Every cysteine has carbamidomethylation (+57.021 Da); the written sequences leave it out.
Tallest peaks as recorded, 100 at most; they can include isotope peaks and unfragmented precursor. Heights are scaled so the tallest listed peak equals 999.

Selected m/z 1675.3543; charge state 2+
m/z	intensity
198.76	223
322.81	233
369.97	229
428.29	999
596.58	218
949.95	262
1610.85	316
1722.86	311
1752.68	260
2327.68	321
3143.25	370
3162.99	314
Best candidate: IQDVGLVPM[Oxidation]GGVMSGAVPAAAAQEAVEEDIPIAK
Conf.: 0.35
Other candidates: IQDVGLVPMGGVM[Oxidation]SGAVPAAAAQEAVEEDIPIAK - 0.25; none of these - 0.40
Localization is not certain.
Neutral mass: 3348.694 Da
Assignments under the best match: 428.29 -> y4, 1722.86 -> y17

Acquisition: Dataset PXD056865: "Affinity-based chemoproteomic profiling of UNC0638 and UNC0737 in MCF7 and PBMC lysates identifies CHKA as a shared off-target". The biological material was derived from Homo sapiens. enzyme=trypsin. MS instrument: Q Exactive. Processing: isotope clusters collapsed and converted to charge 1; other peaks left as measured.